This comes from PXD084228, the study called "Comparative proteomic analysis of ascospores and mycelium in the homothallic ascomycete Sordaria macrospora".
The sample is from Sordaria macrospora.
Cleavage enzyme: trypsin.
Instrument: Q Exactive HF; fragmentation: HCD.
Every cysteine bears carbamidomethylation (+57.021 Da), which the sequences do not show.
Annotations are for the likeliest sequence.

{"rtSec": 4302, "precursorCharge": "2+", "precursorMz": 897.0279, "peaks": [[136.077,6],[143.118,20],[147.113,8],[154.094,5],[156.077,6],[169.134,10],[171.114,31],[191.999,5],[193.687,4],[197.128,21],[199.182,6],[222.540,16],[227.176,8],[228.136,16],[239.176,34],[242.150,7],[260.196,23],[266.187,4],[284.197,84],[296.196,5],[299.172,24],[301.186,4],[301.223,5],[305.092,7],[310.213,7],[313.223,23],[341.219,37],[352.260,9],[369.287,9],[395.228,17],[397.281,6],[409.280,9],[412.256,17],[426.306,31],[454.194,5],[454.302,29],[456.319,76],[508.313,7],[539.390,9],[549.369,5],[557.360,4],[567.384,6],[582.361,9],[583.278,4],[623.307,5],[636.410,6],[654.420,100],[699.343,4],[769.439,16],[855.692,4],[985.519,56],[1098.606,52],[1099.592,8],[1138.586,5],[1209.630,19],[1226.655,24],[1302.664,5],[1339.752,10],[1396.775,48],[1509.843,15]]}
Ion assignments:
  143.118 a2
  147.113 y1
  169.134 internal-PV-CO
  171.114 b2
  197.128 internal-PV
  199.182 internal-LI-CO
  227.176 internal-LI
  242.150 internal-LQ
  260.196 y2
  266.187 b3-H2O
  284.197 b3
  299.172 internal-GLQ
  310.213 internal-PVI
  369.287 a4
  395.228 internal-PTPV
  397.281 b4
  412.256 internal-LGLQ
  426.306 a5
  454.302 b5
  456.319 y4
  508.313 internal-PTPVI
  539.390 a6
  549.369 b6-H2O
  557.360 y5
  567.384 b6
  636.410 y6-H2O
  654.420 y6
  769.439 y7
  985.519 y9
  1098.606 y10
  1209.630 y11-NH3
  1226.655 y11
  1339.752 y12
  1396.775 y13
  1509.843 y14
Top candidate: GLILGLQLSEDPTPVIK, secure, 99%
Modifications: none; Molecular formula: C82H141N19O25; Error: +3.7 ppm; Explained intensity: 77%; Cleavages seen: 13 of 16; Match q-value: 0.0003; From protein: acetylornithine transaminase (SMACR_04149, A0A8S8ZNZ3); Protein positions: 393-409; Protein's organism: Sordaria macrospora; Residues the ladder does not order: G1-L2, S9-E10, P14-V15